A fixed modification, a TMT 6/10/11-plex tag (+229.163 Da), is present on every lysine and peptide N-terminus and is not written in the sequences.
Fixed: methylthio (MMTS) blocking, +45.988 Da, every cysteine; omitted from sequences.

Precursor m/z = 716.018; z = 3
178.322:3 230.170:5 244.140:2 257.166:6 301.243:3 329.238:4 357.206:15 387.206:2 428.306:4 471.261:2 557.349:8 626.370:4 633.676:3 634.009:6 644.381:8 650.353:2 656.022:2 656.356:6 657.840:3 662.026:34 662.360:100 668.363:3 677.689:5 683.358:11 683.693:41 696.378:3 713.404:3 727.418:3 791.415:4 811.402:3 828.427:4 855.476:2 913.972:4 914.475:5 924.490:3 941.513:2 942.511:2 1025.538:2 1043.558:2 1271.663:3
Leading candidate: VVESM[Oxidation]QSTLDAEIRS[Phospho]R (secure, 99%)
Mods: oxidation on M5 and phosphorylation on S15
Bonds covered: 5 of 15
Neutral mass: 2145.032 Da
Order not fixed by the main ion series: Q6-R16
Fragment ions: 329.238 -> b1, 428.306 -> b2, 557.349 -> b3, 644.381 -> b4, 791.415 -> b5, 244.140 -> y2-H3PO4, 257.166 -> y4-H3PO4++, 713.404 -> y6-H3PO4, 357.206 -> y6-H3PO4++, 828.427 -> y7-H3PO4, 941.513 -> y8-H3PO4, 471.261 -> y8-H3PO4++, 626.370 -> b4-H2O, 727.418 -> b5-CH4SO, 855.476 -> b6-CH4SO, 942.511 -> b7-CH4SO, 1043.558 -> b8-CH4SO, 1271.663 -> b10-CH4SO, 301.243 -> a1, 683.358 -> parent-H3PO4+++, 230.170 -> tag ion

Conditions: Sample from Mus musculus. Sample conditions: strain: C57BL/6J; material: quadriceps muscle; extract: TiO2 phosphopeptide enrichment (acetyl-lysine flow-through); sex: female; mixed groups: young, aged, aged + Corylin, pooled reference. Peptides were produced with trypsin as the protease. Tandem mass spectra were obtained on Orbitrap Fusion Lumos.